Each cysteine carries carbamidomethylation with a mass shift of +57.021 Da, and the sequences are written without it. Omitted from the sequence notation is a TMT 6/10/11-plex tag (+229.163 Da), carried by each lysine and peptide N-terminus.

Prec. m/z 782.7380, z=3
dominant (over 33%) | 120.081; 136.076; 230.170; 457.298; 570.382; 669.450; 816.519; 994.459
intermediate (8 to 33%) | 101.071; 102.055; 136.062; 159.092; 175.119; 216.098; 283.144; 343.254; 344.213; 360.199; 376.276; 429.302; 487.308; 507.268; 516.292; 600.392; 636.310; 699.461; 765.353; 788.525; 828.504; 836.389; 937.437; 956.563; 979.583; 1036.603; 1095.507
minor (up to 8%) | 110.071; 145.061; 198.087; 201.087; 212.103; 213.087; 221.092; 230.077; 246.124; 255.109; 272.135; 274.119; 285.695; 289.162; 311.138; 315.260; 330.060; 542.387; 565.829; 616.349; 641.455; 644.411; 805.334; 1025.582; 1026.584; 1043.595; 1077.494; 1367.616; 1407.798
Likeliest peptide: NIIVFYGSQTGTAEEFANR
Estimated confidence: secure, 99%
Lower-ranked matches: nothing close
Mods: only the fixed ones; Theoretical neutral mass: 2345.1855 Da; Mass error: +2.9 ppm; Bonds covered: 17 of 18; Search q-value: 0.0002; From protein: NADPH--cytochrome P450 reductase (Por, P00388); Organism: Rattus norvegicus
Ion assignments: 101.071: imm(Q), 102.055: imm(E), 120.081: imm(F), 136.076: imm(Y), 145.061: int(GS), 175.119: y1, 198.087: int(SQ-H2O), 201.087: int(AE), 216.098: int(SQ), 221.092: int(YG), 230.170: whole tag, 272.135: y2-NH3, 283.144: int(FY-CO), 289.162: y2, 311.138: int(FY), 344.213: b1, 360.199: y3, 429.302: a2, 457.298: b2, 507.268: y4, 542.387: a3, 570.382: b3, 636.310: y5, 641.455: a4, 669.450: b4, 765.353: y6, 788.525: a5, 816.519: b5, 836.389: y7, 937.437: y8, 979.583: b6, 994.459: y9, 1036.603: b7, 1077.494: y10-H2O, 1095.507: y10, 1367.616: y13

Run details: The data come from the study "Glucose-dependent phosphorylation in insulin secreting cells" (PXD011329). Organism of origin: Rattus norvegicus. Sample details: strain: INS-1E; material: cell lysate; medium: Krebs-Ringer bicarbonate HEPES buffer; extract: TiO2 phosphopeptide-enriched; multiplexed conditions: high glucose 16.7 mM and low glucose 2.5 mM at 5, 30 and 60 min. For digestion, trypsin was used. For these measurements the instrument was LTQ Orbitrap Elite.